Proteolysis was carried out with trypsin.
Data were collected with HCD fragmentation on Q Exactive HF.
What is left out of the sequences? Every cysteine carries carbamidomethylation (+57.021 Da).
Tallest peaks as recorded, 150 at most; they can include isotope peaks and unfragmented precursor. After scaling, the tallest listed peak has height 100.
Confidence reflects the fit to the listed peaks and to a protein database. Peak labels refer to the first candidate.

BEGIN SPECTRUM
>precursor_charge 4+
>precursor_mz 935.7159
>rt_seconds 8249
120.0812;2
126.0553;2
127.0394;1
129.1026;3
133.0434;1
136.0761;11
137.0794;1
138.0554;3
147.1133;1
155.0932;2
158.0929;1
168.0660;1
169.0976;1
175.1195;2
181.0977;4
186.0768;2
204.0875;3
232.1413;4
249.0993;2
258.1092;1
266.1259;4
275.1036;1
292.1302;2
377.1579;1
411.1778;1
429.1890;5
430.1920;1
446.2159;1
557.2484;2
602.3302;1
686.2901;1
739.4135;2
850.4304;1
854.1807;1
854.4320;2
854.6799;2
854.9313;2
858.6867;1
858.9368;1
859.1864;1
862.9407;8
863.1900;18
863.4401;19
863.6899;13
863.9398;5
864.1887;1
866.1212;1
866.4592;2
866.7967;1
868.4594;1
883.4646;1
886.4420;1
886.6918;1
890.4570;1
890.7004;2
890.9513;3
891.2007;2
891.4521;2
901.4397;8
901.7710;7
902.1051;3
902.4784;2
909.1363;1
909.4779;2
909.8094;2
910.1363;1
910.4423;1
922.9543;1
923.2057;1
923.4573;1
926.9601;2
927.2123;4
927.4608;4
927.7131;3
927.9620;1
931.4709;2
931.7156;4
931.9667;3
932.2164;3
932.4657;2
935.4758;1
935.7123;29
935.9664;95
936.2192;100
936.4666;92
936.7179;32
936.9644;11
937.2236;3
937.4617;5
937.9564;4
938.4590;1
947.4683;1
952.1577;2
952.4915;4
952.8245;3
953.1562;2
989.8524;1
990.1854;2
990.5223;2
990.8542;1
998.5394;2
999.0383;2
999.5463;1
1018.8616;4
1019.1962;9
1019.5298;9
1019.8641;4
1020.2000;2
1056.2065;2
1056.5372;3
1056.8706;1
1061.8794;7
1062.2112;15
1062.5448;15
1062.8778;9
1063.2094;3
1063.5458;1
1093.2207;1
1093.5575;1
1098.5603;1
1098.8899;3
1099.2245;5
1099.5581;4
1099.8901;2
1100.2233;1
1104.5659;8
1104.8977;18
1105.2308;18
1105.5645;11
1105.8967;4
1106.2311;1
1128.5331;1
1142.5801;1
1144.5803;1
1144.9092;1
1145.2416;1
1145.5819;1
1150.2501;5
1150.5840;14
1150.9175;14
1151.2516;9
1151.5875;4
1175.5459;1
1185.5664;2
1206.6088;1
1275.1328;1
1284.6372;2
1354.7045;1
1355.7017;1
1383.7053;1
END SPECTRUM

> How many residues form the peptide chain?
Length: 31 residues.

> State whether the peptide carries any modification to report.
No reportable modification.

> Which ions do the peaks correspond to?
175.1195 [y1]; 232.1413 [y2]; 181.0977 [y3(2+)]; 602.3302 [y5]; 1354.7045 [y12]; 998.5394 [y17(2+)]; 866.1212 [y22(3+)]; 909.1363 [y23(3+)]; 952.1577 [y24(3+)]; 989.8524 [y25(3+)]; 1018.8616 [y26(3+)]; 1061.8794 [y27(3+)]; 1104.5659 [y28(3+)]; 1150.2501 [y29(3+)]; 862.9407 [y29(4+)]; 292.1302 [b2]; 429.1890 [b3]; 557.2484 [b4]; 686.2901 [b5]; 158.0929 [y1-17]; 883.4646 [y8-18]; 275.1036 [b2-17]; 411.1778 [b3-18]; 931.4709 [p-17(4+)]; 120.0812 [F immonium]; 136.0761 [Y immonium]; 137.0794 [Y immonium M+1]; 430.1920 [b3 M+1]; 863.1900 [y29(4+) M+1]; 863.4401 [y29(4+) M+2]; 863.6899 [y29(4+) M+3]; 866.4592 [y22(3+) M+1]; 866.7967 [y22(3+) M+2]; 909.4779 [y23(3+) M+1]; 909.8094 [y23(3+) M+2]; 910.1363 [y23(3+) M+3]; 931.7156 [p-17(4+) M+1]; 931.9667 [p-17(4+) M+2]; 932.2164 [p-17(4+) M+3]; 952.4915 [y24(3+) M+1]; 952.8245 [y24(3+) M+2]; 953.1562 [y24(3+) M+3]; 990.1854 [y25(3+) M+1]; 990.5223 [y25(3+) M+2]; 990.8542 [y25(3+) M+3]; 999.0383 [y17(2+) M+1]; 999.5463 [y17(2+) M+2]; 1019.1962 [y26(3+) M+1]; 1019.5298 [y26(3+) M+2]; 1019.8641 [y26(3+) M+3]; 1062.2112 [y27(3+) M+1]; 1062.5448 [y27(3+) M+2]; 1062.8778 [y27(3+) M+3]; 1104.8977 [y28(3+) M+1]; 1105.2308 [y28(3+) M+2]; 1105.5645 [y28(3+) M+3]; 1150.5840 [y29(3+) M+1]; 1150.9175 [y29(3+) M+2]; 1151.2516 [y29(3+) M+3]; 1355.7017 [y12 M+1]

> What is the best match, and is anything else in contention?
YQHQESIEEQTSQRPQFIRPLQDLGELQEGR (0.99)